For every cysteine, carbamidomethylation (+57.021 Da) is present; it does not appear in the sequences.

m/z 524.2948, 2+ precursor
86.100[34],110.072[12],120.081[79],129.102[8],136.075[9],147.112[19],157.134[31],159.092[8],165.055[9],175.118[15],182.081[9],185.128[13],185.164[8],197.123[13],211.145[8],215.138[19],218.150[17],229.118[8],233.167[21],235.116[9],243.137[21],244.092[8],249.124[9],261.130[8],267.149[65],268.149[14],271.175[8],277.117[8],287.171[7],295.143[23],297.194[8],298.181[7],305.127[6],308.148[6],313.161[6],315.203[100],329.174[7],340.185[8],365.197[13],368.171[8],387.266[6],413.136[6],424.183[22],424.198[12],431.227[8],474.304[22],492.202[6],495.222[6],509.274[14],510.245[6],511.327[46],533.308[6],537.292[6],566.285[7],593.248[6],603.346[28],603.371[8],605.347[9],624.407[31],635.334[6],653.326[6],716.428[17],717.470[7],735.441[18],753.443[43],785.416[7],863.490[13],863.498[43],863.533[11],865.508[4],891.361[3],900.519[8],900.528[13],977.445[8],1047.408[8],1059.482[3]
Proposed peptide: FFEIPVPAK - 0.99
PTMs: none
Elemental formula: C53H78N10O12
Precursor mass error: -4.8 ppm
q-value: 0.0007
Measured neutral mass: 1046.575 Da
Annotated peaks: 120.081 imm(F), 129.102 y1-H2O, 147.112 y1, 211.145 internal IP, 218.150 y2, 249.124 internal FE-CO, 267.149 a2, 277.117 internal FE, 295.143 b2, 297.194 y3-H2O, 298.181 y3-NH3, 315.203 y3, 340.185 internal EIP, 424.183 b3, 511.327 y5, 624.407 y6, 735.441 y7-H2O, 753.443 y7, 900.519 y8

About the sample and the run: The sample originates from Schistosoma haematobium. Peptides were produced with trypsin as the protease. Analysis was carried out on TripleTOF 5600.